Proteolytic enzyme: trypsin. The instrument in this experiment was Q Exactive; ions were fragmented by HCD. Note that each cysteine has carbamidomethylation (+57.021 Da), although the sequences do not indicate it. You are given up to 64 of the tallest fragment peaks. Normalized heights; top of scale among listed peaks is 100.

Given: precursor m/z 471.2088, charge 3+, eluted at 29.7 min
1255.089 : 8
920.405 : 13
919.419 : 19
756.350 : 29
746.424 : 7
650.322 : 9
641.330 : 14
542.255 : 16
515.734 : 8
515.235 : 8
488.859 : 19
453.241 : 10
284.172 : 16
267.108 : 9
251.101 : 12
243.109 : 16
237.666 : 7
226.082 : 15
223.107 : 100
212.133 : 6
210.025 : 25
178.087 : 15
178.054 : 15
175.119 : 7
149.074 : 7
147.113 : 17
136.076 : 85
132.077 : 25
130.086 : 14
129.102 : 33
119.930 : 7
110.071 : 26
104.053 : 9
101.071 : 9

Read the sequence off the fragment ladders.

Precursor record: m/z 471.2088 | charge 3+ | neutral mass 1410.605 Da.

y series | from C-terminus | start H2O + H+ (19.018):
y1 147.113: +128.095 = K
y2 284.172: +137.059 = H
y4 542.255: +258.083 = a mass that would fit E + E
y5 641.330: +99.075 = V
y6 756.350: +115.020 = D
y7 919.419: +163.069 = Y
End of the y ladder to MH+: 492.19 = an unread stretch

Result: [492.19]YDV[258.083]HK, incomplete where a mass is shown.

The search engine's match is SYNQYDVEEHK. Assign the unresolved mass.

492.19 = SYNQ (calculated 492.197)
258.083 = EE (calculated 258.085)
Calculated mass 1410.605 Da; observed 1410.605 Da.

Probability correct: 99%
Ions assigned: [(101.07, "imm(Q)"), (110.07, "imm(H)"), (129.10, "y1-H2O"), (130.09, "y1-NH3"), (136.08, "imm(Y)"), (147.11, "y1"), (223.11, "a2"), (243.11, "internal NQ"), (251.10, "b2"), (267.11, "internal EH"), (284.17, "y2"), (515.24, "y8-H2O²⁺"), (515.73, "y8-NH3²⁺"), (542.26, "y4"), (641.33, "y5"), (756.35, "y6"), (919.42, "y7")]